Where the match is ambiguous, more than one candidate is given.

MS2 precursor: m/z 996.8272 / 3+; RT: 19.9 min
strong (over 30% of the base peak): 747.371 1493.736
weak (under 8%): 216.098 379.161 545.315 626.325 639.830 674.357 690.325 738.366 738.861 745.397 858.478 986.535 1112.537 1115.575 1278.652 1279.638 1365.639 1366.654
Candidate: [Carbamyl]-PGVDLTQLLNNMRSQYEQLAEQNRK, 90%
Mods: carbamylation on the N-terminus
Formula: C125H206N40O43S
Organism: Homo sapiens
Fragment annotation:
* 747.371 = y(12)^2+
* 1493.736 = y(12)
* 745.397 = y(6)
* 216.098 = internal SQ
* 858.478 = y(7)
* 986.535 = y(8)
* 639.830 = y(10)^2+
* 1278.652 = y(10)
* 1115.575 = y(9)
* 545.315 = y(4)
* 738.861 = y(12)-17^2+
* 674.357 = y(5)
* 379.161 = internal SQY
* 626.325 = b(6)
* 738.366 = y(12)-18^2+

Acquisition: Taxonomy: Homo sapiens. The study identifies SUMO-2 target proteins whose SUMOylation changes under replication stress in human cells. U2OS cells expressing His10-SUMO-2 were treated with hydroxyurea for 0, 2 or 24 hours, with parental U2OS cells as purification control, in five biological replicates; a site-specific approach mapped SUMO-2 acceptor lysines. Fragmented using HCD.